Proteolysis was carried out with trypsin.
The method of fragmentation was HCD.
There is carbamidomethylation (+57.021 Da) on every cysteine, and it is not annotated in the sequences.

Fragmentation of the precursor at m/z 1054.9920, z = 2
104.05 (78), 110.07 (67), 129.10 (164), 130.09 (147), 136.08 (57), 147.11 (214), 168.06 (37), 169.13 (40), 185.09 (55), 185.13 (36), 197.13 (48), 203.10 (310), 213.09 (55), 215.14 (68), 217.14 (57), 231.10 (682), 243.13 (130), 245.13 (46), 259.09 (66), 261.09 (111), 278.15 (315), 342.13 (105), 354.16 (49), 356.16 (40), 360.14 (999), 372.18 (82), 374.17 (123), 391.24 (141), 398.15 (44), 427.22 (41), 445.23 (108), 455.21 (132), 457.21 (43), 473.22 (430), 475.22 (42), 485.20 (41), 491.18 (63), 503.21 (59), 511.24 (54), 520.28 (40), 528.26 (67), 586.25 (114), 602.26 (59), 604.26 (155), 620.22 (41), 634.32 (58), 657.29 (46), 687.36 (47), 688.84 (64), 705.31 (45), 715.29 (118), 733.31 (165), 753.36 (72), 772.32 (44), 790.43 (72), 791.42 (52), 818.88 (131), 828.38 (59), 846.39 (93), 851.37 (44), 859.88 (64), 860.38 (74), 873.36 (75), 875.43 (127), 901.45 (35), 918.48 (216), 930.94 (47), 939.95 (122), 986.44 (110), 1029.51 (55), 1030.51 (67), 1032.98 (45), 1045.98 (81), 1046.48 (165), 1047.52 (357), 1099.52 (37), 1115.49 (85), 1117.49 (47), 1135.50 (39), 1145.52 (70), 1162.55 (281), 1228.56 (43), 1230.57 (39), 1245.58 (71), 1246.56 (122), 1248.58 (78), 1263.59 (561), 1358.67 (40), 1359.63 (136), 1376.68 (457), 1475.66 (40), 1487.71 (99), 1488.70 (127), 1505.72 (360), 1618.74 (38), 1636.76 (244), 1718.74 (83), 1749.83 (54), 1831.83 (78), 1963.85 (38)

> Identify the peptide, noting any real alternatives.
TEELMELTDEQRNELMK
Confidence in the match: confident, 99%

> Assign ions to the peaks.
360.14: b3, 231.10: b2, 1263.59: y10, 1376.68: y11, 473.22: b4, 1505.72: y12, 1047.52: y8, 278.15: y2, 203.10: a2, 1162.55: y9, 1636.76: y13, 918.48: y7, 147.11: y1, 733.31: b6, 1046.48: prec-NH3++, 129.10: y1-H2O, 604.26: b5, 130.09: y1-NH3, 391.24: y3, 455.21: b4-H2O, 818.88: y13++, 243.13: internal EL, 875.43: y14++, 1488.70: y12-NH3, 374.17: internal ELM, 939.95: y15++, 1246.56: y10-NH3, 715.29: b6-H2O, 586.25: b5-H2O, 261.09: internal ME, 445.23: a4, 342.13: b3-H2O, 1487.71: y12-H2O, 846.39: b7, 1718.74: b14, 372.18: internal EEL, 1045.98: prec-H2O++, 104.05: imm M, 1831.83: b15, 860.38: b14++ M+1, 753.36: y12++, 1245.58: y10-H2O, 1145.52: y9-NH3, 215.14: internal LT, 1030.51: y8-H2O M+1, 259.09: internal EE, 688.84: y11++, 859.88: b14++, 503.21: internal EELM, 828.38: b7-H2O, 634.32: y5, 217.14: internal LM-CO, 213.09: b2-H2O, 1029.51: y8-H2O, 354.16: internal EEL-H2O, 197.13: internal LT-H2O, 930.94: y15-H2O++, 245.13: internal LM, 705.31: a6, 851.37: b14-NH3++, 475.22: internal MELT, 1358.67: y11-H2O, 1475.66: b12, 356.16: internal ELM-H2O, 520.28: y4, 1618.74: y13-H2O, 901.45: y7-NH3

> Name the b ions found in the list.
b2, b3, b4, b5, b6, b7, b12, b14 and b15.